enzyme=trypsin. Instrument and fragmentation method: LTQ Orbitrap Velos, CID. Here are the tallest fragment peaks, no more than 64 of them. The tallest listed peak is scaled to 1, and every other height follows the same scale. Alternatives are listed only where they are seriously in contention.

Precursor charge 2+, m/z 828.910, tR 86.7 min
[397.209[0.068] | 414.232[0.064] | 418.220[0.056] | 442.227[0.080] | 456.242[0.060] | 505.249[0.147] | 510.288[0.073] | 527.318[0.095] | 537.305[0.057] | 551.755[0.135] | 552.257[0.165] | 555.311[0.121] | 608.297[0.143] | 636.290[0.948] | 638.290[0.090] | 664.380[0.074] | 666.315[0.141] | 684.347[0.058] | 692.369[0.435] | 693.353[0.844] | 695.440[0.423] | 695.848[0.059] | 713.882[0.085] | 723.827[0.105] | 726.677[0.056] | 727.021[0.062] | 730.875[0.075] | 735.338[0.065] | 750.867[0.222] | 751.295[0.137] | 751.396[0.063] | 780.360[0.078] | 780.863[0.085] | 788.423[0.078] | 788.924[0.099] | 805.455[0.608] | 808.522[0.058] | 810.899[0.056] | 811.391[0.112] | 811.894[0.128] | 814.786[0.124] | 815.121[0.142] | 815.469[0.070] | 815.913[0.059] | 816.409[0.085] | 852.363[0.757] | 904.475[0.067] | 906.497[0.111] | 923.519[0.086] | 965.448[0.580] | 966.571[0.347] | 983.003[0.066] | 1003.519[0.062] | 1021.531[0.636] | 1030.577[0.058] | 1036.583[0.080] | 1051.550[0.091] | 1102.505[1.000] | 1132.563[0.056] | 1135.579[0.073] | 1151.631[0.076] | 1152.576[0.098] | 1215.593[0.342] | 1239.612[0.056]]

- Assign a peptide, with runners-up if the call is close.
  GVDGLLHITDMSWGR
Assignment confidence: confident

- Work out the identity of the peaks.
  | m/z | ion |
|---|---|
| 418.220 | y3 |
| 505.249 | y4 |
| 636.290 | y5 |
| 852.363 | y7 |
| 965.448 | y8 |
| 1102.505 | y9 |
| 551.755 | y9++ |
| 1215.593 | y10 |
| 608.297 | y10++ |
| 693.353 | y12++ |
| 750.867 | y13++ |
| 442.227 | b5 |
| 555.311 | b6 |
| 692.369 | b7 |
| 805.455 | b8 |
| 906.497 | b9 |
| 1021.531 | b10 |
| 1152.576 | b11 |
| 1239.612 | b12 |
| 684.347 | y12-H2O++ |
| 537.305 | b6-H2O |
| 1003.519 | b10-H2O |
| 414.232 | a5 |
| 527.318 | a6 |
| 664.380 | a7 |
| 552.257 | y9++ isotope |

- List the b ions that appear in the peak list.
  b5, b6, b7, b8, b9, b10, b11 and b12.

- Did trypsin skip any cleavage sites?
  No site was missed.

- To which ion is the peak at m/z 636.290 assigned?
  m/z 636.290 is labelled y5, which refers to the last 5 residues (MSWGR), charge 1+.

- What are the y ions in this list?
  y3, y4, y5, y7, y8, y9, y10, y12 and y13.